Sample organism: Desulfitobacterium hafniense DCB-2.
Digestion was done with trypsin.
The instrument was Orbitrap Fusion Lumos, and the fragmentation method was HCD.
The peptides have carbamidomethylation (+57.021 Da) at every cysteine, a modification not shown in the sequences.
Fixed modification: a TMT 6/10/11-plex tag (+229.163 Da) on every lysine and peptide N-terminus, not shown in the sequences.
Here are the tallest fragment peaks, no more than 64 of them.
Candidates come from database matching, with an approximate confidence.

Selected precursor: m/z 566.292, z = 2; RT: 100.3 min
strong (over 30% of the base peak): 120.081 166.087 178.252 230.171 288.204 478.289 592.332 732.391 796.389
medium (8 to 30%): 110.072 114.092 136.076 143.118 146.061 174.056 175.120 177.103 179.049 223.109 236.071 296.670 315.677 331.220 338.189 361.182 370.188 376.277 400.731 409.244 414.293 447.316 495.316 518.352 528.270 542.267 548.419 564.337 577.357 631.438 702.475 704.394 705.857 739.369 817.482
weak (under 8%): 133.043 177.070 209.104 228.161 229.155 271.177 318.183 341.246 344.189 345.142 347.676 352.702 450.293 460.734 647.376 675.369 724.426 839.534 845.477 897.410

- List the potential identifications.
  TFNM[Oxidation]GIGF
Confidence: 99%

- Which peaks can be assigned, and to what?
  166.087	y1 +F
223.109	y2 +G
331.220	b1 +T
478.289	b2 +F
592.332	b3 +N
739.369	b4 +M[Oxidation]
796.389	b5 +G
318.183	y3-H2O
675.369	b4-CH4SO
732.391	b5-CH4SO
845.477	b6-CH4SO
450.293	a2
564.337	a3
120.081	imm(F)
230.171	intact tag